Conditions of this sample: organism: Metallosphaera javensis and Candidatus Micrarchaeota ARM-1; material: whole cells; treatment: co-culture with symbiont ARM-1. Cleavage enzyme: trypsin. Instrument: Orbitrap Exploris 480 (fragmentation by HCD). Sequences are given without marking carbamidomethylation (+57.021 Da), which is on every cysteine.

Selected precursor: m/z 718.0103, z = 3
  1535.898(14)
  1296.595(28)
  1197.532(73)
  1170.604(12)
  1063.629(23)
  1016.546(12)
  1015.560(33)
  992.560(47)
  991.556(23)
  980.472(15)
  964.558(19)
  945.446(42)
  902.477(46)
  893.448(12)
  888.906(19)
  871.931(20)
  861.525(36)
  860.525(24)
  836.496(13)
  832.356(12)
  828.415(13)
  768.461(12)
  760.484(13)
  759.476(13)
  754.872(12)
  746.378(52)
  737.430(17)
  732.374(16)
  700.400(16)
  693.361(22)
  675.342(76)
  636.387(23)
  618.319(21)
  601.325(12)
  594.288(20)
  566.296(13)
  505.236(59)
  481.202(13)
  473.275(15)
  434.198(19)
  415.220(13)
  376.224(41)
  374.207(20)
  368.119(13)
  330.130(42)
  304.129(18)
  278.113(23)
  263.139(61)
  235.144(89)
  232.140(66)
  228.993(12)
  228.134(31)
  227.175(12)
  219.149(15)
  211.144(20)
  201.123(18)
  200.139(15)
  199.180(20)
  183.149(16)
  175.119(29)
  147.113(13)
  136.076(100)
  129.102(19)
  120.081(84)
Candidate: none found